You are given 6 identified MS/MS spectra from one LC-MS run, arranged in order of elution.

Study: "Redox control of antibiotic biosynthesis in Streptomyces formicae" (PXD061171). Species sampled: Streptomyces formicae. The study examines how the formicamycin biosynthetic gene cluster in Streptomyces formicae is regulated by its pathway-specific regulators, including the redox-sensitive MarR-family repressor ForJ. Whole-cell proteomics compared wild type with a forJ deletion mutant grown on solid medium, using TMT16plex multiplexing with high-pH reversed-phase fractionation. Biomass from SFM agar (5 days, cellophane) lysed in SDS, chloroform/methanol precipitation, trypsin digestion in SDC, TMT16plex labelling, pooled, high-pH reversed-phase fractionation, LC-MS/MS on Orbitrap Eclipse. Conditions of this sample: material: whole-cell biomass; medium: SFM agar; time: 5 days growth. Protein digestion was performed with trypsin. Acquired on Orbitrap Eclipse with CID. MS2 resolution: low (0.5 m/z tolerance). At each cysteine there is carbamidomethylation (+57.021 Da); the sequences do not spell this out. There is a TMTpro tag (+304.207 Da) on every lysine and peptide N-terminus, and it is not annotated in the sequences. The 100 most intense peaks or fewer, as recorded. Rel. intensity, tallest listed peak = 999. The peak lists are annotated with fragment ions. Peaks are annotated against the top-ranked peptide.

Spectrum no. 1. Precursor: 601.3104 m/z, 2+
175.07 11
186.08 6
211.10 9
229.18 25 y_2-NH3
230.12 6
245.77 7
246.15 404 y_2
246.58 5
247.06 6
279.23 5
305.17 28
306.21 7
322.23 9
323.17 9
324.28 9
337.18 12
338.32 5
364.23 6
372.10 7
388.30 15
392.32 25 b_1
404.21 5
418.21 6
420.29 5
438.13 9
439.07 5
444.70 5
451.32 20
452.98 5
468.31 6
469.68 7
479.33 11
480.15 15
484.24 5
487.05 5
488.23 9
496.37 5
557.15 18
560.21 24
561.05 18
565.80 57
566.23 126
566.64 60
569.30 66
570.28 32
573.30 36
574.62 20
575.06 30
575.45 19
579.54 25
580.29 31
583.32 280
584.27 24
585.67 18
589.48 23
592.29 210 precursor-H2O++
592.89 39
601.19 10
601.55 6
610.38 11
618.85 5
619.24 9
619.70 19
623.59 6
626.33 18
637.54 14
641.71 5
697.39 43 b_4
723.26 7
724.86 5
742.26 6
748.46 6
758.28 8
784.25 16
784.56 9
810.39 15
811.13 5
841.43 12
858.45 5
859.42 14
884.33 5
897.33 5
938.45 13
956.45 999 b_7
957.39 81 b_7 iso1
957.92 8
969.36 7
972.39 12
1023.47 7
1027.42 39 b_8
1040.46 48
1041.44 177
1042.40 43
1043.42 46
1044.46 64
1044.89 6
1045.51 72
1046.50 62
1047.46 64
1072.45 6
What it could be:
* SSFASGDAR (confidence 99%)
Theoretical neutral mass: 1200.6060 Da; Intensity explained: 47%; Bond coverage: 4 of 8; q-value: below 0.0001

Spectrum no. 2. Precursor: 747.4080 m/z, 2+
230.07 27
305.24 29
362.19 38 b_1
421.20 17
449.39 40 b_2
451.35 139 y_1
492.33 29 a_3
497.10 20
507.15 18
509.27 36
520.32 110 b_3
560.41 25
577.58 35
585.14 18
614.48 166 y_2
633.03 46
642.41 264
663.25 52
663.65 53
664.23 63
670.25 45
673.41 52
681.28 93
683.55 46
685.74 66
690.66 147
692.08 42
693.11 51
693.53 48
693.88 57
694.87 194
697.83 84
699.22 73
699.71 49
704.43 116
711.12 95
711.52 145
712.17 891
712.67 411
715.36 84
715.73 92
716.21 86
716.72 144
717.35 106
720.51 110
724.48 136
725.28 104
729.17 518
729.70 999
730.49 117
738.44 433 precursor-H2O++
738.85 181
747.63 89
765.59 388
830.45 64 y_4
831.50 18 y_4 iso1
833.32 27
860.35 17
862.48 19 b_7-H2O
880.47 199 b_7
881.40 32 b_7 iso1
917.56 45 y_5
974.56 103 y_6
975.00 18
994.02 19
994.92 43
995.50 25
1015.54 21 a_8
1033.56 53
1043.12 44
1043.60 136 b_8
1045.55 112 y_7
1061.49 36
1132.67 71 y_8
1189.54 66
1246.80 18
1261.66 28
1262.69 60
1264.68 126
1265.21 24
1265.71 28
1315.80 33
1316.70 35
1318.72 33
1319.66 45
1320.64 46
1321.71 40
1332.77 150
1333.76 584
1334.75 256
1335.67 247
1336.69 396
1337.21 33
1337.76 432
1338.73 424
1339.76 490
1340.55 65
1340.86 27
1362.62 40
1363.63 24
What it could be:
* GSAGSSEYK (confidence 90%)
Theoretical neutral mass: 1492.8019 Da; Intensity explained: 14%; Bond coverage: 7 of 8; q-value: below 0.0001

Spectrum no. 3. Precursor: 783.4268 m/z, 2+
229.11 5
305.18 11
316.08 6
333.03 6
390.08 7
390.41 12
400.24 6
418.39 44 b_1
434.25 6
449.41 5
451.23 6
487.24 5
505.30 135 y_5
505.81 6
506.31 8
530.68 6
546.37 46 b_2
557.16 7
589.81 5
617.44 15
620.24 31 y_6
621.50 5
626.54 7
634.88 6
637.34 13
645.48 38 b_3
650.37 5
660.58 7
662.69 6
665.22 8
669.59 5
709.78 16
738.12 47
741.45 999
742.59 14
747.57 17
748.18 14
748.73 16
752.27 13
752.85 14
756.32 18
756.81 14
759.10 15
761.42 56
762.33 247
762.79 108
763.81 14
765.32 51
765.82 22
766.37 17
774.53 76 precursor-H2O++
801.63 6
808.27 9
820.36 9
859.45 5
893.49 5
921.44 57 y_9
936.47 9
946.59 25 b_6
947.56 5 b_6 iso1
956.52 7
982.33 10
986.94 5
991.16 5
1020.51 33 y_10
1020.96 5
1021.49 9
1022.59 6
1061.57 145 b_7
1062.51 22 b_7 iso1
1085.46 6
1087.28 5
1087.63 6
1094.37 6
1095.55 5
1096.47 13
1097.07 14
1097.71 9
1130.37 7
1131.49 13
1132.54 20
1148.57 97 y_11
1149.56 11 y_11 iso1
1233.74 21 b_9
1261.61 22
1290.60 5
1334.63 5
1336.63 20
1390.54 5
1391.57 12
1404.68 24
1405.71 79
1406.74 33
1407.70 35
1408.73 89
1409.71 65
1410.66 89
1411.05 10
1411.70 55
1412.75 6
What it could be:
* LQVTAEDATGTR (confidence 99%)
Theoretical neutral mass: 1564.8381 Da; Intensity explained: 23%; Bond coverage: 6 of 11; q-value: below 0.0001

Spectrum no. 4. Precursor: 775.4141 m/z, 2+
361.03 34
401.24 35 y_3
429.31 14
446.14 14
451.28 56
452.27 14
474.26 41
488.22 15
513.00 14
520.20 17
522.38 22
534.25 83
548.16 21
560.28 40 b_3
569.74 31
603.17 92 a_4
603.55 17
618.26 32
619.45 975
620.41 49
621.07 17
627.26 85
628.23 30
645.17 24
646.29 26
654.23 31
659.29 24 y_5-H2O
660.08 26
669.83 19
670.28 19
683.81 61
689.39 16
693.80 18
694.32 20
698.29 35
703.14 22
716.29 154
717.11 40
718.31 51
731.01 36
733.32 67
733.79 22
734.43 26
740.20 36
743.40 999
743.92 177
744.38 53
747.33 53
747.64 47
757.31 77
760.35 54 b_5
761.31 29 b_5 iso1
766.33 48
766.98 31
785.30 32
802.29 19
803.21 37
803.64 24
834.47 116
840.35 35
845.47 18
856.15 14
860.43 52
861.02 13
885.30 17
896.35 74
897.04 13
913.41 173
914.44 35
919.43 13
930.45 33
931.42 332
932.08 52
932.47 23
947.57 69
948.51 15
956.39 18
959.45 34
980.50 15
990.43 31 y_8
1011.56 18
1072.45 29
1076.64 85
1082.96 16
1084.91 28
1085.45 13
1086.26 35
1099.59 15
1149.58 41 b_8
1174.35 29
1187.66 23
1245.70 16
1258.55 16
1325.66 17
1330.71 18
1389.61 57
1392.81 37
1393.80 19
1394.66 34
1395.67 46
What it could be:
* AALAELM[Oxidation]EPER (confidence 90%)
Theoretical neutral mass: 1548.8142 Da; Intensity explained: 6%; Bond coverage: 3 of 10; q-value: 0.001

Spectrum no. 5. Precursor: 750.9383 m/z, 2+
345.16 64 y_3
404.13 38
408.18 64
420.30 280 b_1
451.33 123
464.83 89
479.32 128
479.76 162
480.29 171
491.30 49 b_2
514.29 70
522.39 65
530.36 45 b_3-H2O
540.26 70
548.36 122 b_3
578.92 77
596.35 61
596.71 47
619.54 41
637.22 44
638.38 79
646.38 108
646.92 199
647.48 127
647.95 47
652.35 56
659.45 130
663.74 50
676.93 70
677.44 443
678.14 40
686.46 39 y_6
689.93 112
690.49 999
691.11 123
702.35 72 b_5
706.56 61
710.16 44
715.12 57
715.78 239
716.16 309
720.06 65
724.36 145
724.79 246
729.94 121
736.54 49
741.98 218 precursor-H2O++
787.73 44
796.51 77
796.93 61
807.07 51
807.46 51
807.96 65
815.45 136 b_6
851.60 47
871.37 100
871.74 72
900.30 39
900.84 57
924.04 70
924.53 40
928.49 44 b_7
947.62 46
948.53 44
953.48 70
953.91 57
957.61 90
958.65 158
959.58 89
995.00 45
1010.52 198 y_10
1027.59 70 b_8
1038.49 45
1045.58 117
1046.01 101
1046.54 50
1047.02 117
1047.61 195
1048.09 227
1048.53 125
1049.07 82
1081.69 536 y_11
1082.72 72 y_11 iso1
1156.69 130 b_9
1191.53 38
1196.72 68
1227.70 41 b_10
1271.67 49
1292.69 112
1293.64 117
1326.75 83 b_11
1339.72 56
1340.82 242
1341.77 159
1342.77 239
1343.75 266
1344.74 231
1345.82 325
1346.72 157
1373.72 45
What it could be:
* DAGPGLLVEAVR (confidence 90%)
Theoretical neutral mass: 1499.8632 Da; Intensity explained: 18%; Bond coverage: 10 of 11; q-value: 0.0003

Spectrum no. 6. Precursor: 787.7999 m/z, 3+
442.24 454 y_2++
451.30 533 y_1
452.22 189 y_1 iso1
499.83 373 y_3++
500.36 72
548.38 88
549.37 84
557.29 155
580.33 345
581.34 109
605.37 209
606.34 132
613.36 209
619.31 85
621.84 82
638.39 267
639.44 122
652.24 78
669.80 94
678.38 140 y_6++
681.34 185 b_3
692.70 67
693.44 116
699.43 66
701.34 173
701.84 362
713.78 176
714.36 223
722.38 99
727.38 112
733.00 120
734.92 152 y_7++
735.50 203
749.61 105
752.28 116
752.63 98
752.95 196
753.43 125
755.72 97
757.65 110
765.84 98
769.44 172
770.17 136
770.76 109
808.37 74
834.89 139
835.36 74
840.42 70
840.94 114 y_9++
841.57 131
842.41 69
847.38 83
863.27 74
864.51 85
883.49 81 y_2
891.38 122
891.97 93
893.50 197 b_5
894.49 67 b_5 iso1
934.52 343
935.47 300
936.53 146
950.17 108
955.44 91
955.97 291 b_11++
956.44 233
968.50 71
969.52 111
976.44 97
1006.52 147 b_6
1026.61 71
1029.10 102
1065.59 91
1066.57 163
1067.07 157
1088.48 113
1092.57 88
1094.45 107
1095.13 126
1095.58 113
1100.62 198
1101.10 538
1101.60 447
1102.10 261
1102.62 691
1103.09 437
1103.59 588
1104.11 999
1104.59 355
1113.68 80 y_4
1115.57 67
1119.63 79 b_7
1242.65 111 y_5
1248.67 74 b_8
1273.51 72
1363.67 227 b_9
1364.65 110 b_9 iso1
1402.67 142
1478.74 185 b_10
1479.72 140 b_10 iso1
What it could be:
* NFDLVILEDDKK (confidence 98%)
Theoretical neutral mass: 2360.3773 Da; Intensity explained: 22%; Bond coverage: 8 of 11; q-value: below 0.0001